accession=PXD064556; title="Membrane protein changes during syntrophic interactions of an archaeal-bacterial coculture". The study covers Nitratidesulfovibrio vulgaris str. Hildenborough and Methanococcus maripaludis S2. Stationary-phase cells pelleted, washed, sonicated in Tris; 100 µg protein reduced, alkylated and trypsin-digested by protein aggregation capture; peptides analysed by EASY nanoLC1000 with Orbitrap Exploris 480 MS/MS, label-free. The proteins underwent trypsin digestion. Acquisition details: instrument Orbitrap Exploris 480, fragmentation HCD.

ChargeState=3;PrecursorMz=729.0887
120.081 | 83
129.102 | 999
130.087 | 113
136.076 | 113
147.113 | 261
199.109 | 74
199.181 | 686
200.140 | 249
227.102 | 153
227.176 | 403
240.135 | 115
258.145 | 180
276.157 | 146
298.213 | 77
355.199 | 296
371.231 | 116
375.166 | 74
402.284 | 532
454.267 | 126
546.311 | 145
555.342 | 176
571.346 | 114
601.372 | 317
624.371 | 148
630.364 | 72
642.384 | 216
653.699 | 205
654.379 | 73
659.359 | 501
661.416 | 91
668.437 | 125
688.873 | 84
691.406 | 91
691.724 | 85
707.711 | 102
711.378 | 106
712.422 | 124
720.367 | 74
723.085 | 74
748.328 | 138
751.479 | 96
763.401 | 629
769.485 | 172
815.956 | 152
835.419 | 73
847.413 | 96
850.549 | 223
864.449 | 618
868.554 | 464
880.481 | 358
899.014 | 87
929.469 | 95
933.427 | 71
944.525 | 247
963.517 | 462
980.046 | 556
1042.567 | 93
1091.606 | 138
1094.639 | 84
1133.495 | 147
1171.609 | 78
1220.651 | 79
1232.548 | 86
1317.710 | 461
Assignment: LIAKELTVPEKVTPYNIEK
Certainty: almost certain
Molecular formula: C101H169N23O30 | Bond coverage: 15 of 18 | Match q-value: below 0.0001 | Species: Methanococcus maripaludis | Precursor neutral mass: 2184.244 Da | Stretches of unproven order: P14-N16
Matched peaks:
mz,ion
129.102,y1-H2O
130.087,y1-NH3
136.076,immonium Y
147.113,y1
199.109,int. TP
199.181,a2
200.140,int. AK
227.102,int. PE
227.176,b2
258.145,y2-H2O
276.157,y2
298.213,b3
355.199,int. PEK
371.231,y3-H2O
375.166,int. PYN
454.267,int. VPEK
546.311,y9 2+
653.699,y17 3+
659.359,y11 2+
661.416,b12 2+
668.437,b6
723.085,prec-H2O 3+
751.479,b7-H2O
763.401,y6
769.485,b7
815.956,y14 2+
847.413,y7-NH3
850.549,b8-H2O
864.449,y7
868.554,b8
880.481,y15 2+
899.014,b16 2+
944.525,y16 2+
963.517,y8
980.046,y17 2+
1091.606,y9
1094.639,b10
1220.651,y10
1317.710,y11